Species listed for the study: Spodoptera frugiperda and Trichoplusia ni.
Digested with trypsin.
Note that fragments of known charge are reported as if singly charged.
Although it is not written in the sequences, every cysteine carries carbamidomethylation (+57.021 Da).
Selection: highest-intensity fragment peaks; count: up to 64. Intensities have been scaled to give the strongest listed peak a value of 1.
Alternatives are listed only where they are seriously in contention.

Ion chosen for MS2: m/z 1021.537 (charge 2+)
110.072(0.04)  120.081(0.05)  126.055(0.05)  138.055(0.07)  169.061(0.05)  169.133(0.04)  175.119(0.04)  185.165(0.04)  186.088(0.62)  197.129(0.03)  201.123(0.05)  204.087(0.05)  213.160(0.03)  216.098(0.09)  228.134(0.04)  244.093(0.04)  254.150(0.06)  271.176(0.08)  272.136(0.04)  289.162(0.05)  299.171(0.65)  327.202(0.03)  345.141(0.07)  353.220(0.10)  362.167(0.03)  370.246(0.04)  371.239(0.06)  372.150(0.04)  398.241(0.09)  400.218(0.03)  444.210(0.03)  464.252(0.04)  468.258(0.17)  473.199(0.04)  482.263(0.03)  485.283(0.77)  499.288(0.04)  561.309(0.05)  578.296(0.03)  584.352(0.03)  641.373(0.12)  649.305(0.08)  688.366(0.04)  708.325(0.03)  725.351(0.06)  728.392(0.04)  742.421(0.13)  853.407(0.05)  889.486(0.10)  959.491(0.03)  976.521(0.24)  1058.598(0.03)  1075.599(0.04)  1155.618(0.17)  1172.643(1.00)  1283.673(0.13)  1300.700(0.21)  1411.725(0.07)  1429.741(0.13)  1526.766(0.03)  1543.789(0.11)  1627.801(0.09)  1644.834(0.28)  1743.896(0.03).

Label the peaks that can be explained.
289.162: y(2) +RN, 485.283: y(4) +PV, 584.352: y(5) +V, 641.373: y(6) +G, 742.421: y(7) +T, 889.486: y(8) +F, 976.521: y(9) +S, 1075.599: y(10) +V, 1172.643: y(11) +P, 1300.700: y(12) +Q, 1429.741: y(13) +E, 1543.789: y(14) +N, 1644.834: y(15) +T, 1743.896: y(16) +V, 186.088: b(2) +AN, 299.171: b(3) +L, 398.241: b(4) +V, 499.288: b(5) +T, 272.136: y(2)-NH3, 468.258: y(4)-NH3, 959.491: y(9)-NH3, 1155.618: y(11)-NH3, 1283.673: y(12)-NH3, 1411.725: y(13)-H2O, 1526.766: y(14)-NH3, 1627.801: y(15)-NH3, 169.061: b(2)-NH3, 482.263: b(5)-NH3, 725.351: b(7)-NH3, 853.407: b(8)-NH3, 271.176: a(3), 370.246: a(4), 169.133: int. PV-CO, 185.165: int. LV-CO, 197.129: int. PV, 201.123: int. VT, 213.160: int. LV, 216.098: int. TN, 228.134: int. NL, 244.093: int. NE, 254.150: int. GVP, 327.202: int. NLV, 345.141: int. TNE, 353.220: int. GVPV, 372.150: int. NEQ, 444.210: int. VTNE, 473.199: int. TNEQ, 120.081: immonium F

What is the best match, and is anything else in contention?
1. ANLVTNEQPVSFTGVPVRN, firm